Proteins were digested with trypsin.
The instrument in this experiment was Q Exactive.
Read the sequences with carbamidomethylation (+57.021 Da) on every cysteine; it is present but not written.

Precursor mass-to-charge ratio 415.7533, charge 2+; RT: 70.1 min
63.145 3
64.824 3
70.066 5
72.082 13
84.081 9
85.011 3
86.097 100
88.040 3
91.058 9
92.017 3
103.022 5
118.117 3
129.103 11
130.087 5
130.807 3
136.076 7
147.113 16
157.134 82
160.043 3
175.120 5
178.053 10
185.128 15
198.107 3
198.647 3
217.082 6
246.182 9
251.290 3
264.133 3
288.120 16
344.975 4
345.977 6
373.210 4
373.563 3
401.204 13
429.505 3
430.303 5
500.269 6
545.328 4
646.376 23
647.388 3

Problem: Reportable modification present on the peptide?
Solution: No, none.

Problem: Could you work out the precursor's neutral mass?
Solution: The value is 829.492 Da, the product of (m/z − 1.00728) and 2.

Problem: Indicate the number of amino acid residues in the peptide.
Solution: 8 amino acid residues.

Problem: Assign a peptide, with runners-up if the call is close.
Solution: ALTDALVK - 99%

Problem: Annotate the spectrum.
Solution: 147.113 y1 | 246.182 y2 | 430.303 y4 | 545.328 y5 | 646.376 y6 | 185.128 b2 | 401.204 b4 | 129.103 y1-H2O | 130.087 y1-NH3 | 157.134 a2 | 373.210 a4 | 217.082 int TD | 288.120 int TDA | 72.082 imm V | 84.081 imm K-NH3 | 86.097 imm L/I | 88.040 imm D